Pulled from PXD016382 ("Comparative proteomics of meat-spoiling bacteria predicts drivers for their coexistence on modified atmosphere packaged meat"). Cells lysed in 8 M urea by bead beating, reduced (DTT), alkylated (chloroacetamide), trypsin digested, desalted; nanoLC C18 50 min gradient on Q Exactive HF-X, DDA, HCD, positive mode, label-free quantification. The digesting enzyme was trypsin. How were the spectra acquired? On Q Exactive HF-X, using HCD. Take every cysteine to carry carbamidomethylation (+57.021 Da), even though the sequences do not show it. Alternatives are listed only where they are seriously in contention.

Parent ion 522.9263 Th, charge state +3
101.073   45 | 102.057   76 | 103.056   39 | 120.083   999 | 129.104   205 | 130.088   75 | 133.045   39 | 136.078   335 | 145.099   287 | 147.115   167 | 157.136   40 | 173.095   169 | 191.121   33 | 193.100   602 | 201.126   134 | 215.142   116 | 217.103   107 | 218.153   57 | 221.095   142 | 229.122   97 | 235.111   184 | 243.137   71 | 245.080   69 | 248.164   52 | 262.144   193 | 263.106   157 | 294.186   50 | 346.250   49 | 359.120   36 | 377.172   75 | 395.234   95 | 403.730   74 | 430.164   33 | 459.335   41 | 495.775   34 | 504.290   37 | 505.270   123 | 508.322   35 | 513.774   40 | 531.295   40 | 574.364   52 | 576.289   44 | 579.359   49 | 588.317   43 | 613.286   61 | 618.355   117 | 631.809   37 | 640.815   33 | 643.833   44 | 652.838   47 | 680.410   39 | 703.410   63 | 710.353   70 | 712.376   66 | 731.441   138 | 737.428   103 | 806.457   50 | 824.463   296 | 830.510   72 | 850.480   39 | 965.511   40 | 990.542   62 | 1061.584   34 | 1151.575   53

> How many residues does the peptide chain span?
13 residues long.

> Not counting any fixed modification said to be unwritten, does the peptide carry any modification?
Negative.

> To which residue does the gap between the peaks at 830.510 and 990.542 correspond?
For a gap of 160.032, the match is cysteine (C) with carbamidomethylation, with residue mass 160.031.

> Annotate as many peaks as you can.
147.115: y1 +K
262.144: y2 +D
377.172: y3 +D
505.270: y4 +K
618.355: y5 +I
731.441: y6 +I
830.510: y7 +V
990.542: y8 +C
495.775: y8^2
1061.584: y9 +A
531.295: y9^2
588.317: y10^2 +N
652.838: y11^2 +E
710.353: y12^2 +D
263.106: b2 +FD
129.104: y1-H2O
130.088: y1-NH3
643.833: y11-H2O^2
235.111: a2
430.164: int DENA
102.057: immonium E
120.083: immonium F
133.045: immonium C(cam)

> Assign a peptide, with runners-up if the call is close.
FDENACVIIKDDK - very high
Likely also present: GYSGTAIFTK, 2+, precursor 522.78. Ions: b2 221.095, y2 248.164, y3 395.234, y4 508.322, y5 579.359, y6 680.410, y7 737.428, y8 824.463